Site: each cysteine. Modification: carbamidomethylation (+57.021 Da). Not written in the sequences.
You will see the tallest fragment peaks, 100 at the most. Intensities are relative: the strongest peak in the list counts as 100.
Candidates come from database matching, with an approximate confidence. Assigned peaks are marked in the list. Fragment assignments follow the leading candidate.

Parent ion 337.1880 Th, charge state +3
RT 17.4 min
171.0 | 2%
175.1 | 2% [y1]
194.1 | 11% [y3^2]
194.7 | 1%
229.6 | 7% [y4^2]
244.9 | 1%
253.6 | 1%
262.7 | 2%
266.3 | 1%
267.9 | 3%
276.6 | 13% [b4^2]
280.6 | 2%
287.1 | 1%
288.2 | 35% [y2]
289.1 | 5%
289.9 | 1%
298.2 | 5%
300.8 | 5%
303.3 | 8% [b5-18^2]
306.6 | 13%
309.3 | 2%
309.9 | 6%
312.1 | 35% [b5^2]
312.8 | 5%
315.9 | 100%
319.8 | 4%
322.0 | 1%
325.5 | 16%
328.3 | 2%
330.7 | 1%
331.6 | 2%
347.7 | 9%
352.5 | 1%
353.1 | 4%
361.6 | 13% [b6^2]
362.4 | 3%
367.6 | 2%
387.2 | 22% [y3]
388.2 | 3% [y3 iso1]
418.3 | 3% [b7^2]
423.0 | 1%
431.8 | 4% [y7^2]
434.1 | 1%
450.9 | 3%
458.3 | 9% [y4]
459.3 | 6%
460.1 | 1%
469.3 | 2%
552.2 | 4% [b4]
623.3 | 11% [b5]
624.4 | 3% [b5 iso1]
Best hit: M[Oxidation]KFEAVLR (prob. 99%)
Elemental formula: C45H76N12O12S; Error: -0.5 ppm; Intensity explained: 46%; Bond coverage: 5 of 7; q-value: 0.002; From protein: Large ribosomal subunit protein bL25 (rplY, Q9KRK0); Residues: 1-8; Organism: Vibrio cholerae; Precursor neutral mass: 1008.542 Da; Order not fixed by the main ion series: K2-E4

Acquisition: The material is from Vibrio cholerae. Sample conditions: strain: N16961 (El Tor O1); material: culture supernatant; genotype: rssP::kan (rhombosortase VC1981 insertion mutant); medium: LB broth; fraction: gel segment 10. Protease used: trypsin. Measurements were performed with LTQ Orbitrap Velos as the instrument. Low-resolution MS/MS; allow 0.5 m/z on fragment masses.